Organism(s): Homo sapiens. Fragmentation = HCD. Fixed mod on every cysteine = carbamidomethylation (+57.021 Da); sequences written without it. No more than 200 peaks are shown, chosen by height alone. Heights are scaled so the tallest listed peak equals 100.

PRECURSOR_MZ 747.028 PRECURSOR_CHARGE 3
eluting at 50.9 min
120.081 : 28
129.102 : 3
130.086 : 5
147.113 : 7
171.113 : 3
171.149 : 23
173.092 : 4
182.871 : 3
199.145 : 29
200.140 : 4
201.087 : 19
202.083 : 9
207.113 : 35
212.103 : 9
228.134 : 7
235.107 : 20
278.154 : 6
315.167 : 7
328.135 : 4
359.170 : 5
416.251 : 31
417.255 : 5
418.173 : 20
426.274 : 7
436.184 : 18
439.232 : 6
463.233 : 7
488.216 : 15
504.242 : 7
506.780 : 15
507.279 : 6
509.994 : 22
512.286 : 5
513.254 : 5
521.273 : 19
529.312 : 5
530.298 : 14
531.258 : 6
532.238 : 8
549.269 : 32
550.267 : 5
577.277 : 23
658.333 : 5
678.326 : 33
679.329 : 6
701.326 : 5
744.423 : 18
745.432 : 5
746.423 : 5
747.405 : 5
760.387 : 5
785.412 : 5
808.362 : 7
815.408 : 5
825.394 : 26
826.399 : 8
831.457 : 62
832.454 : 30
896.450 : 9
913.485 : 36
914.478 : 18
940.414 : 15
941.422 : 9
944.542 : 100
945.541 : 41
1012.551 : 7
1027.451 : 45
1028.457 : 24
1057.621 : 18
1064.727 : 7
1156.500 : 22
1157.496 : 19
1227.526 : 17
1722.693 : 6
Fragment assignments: 147.113 -> y1, 278.154 -> y2, 463.233 -> y4, 577.277 -> y5, 678.326 -> y6, 825.394 -> y7, 940.414 -> y8, 1027.451 -> y9, 1156.500 -> y10, 1227.526 -> y11, 199.145 -> b2, 426.274 -> b4, 913.485 -> b8, 1012.551 -> b9, 129.102 -> y1-H2O, 130.086 -> y1-NH3, 808.362 -> y7-NH3, 896.450 -> b8-NH3, 171.149 -> a2, 359.170 -> internal PNF, 439.232 -> internal INPN, 488.216 -> internal PNFE, 120.081 -> imm(F), 679.329 -> y6 M+1, 826.399 -> y7 M+1, 941.422 -> y8 M+1, 1028.457 -> y9 M+1, 1157.496 -> y10 M+1
Assignment: VVINPNFEVAESDFTNNAMK
Match confidence: 99%
PTMs: none | Molecular formula: C98H151N25O33S | Bond coverage: 13 of 19 | Residues the ladder does not order: I3-N4, P5-E8, N17-A18